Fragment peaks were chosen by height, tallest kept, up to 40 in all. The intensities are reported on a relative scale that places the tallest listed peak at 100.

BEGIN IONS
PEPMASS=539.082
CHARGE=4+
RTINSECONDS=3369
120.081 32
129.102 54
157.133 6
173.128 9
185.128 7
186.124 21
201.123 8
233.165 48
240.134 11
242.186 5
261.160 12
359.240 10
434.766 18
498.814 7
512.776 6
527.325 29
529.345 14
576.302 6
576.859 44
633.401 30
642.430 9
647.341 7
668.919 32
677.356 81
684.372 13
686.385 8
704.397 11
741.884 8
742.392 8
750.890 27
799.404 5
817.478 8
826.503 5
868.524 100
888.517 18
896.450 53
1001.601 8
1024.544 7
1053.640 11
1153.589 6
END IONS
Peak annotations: y(3) = 359.240; y(5) = 529.345; y(6) = 642.430; y(8) = 868.524; y(8) 2+ = 434.766; y(9) 2+ = 498.814; y(10) = 1053.640; y(10) 2+ = 527.325; y(11) 2+ = 576.859; y(12) 2+ = 633.401; y(13) 2+ = 668.919; y(16) 2+ = 826.503; b(2) = 242.186; b(6) = 704.397; b(7) = 817.478; b(8) = 888.517; b(9) = 1001.601; b(6)-H2O = 686.385; LA-CO internal = 157.133; LA internal = 185.128; GK internal = 186.124; PYTTL internal = 576.302; PYTTLA internal = 647.341
Top hit: LKPYTTLALVGKPELGILAR, probability 0.99
Modified residues: none
Molecular formula: C101H173N25O26
Theoretical neutral mass: 2152.2984 Da
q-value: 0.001
Protein match: Serine/threonine-protein kinase MEC1 (MEC1, P38111)
Location: 1006-1025
Protein's organism: Saccharomyces cerevisiae
Observed mass: 2152.299 Da

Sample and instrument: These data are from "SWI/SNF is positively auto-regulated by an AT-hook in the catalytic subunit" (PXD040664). The biological source of the sample is Saccharomyces cerevisiae. The study examines how the AT-hook in the catalytic subunit Snf2 regulates yeast SWI/SNF chromatin remodeling activity. Here, purified yeast SWI/SNF bound to nucleosomes was chemically crosslinked and analysed by crosslinking mass spectrometry to map contacts of the AT-hook with the SnAC and ATPase domains and with histones. Digested with trypsin. Instrument used: LTQ Orbitrap Elite. Fragmentation used: HCD.